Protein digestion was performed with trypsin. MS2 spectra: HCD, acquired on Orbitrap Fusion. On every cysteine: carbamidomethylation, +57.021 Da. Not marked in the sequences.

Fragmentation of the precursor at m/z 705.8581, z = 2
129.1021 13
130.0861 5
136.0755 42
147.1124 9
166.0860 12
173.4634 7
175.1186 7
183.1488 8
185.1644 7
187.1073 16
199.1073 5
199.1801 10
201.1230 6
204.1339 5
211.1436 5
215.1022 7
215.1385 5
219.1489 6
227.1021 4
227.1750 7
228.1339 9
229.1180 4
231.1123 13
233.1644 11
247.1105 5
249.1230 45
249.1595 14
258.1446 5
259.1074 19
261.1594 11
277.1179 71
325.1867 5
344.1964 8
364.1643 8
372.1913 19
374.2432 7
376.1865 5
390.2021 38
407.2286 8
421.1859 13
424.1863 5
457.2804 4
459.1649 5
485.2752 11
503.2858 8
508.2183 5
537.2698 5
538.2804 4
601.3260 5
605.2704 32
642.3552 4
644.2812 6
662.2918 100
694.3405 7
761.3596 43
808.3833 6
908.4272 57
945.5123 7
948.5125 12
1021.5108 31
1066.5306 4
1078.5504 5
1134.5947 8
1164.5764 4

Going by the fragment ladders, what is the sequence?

Precursor m/z 705.8581, charge 2+, neutral mass 1409.702 Da.

y series, C-terminal residue first, counted from water plus a proton (19.018):
y1 147.1124: +128.0946 = K
y2 204.1339: +57.0215 = G
y3 364.1643: +160.0304 = C(+57.02)
y4 421.1859: +57.0216 = G
y5 508.2183: +87.0324 = S
y6 605.2704: +97.0521 = P
y7 662.2918: +57.0214 = G
y8 761.3596: +99.0678 = V
y9 908.4272: +147.0676 = F
y10 1021.5108: +113.0836 = L/I
y11 1134.5947: +113.0839 = L/I
Spacing between the final y ion and MH+: 276.11 = possibly E + F

b ladder (N-terminus first), start = proton (1.007):
b2 277.1179: +276.1106 = possibly E + F
b3 390.2021: +113.0842 = L/I
b4 503.2858: +113.0837 = L/I

Sequence with mass gaps: [276.1106]LLFVGPSGCGK. L stands for leucine or isoleucine, which have the same mass.

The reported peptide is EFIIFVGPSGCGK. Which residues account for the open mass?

Gap 276.1106 -> EF (276.111)
Peptide mass: 1409.701 Da (calculated).

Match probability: 0.99
Interpreted peaks: 129.1021 -> y1-H2O | 130.0861 -> y1-NH3 | 147.1124 -> y1 | 187.1073 -> y2-NH3 | 199.1801 -> int II-CO | 204.1339 -> y2 | 227.1750 -> int II | 233.1644 -> int FI-CO | 249.1230 -> a2 | 259.1074 -> b2-H2O | 261.1594 -> int FI | 277.1179 -> b2 | 364.1643 -> y3 | 372.1913 -> b3-H2O | 374.2432 -> int FII | 390.2021 -> b3 | 421.1859 -> y4 | 459.1649 -> int PSGCG | 485.2752 -> b4-H2O | 503.2858 -> b4 | 508.2183 -> y5 | 605.2704 -> y6 | 644.2812 -> y7-H2O | 662.2918 -> y7 | 761.3596 -> y8 | 908.4272 -> y9 | 1021.5108 -> y10 | 1134.5947 -> y11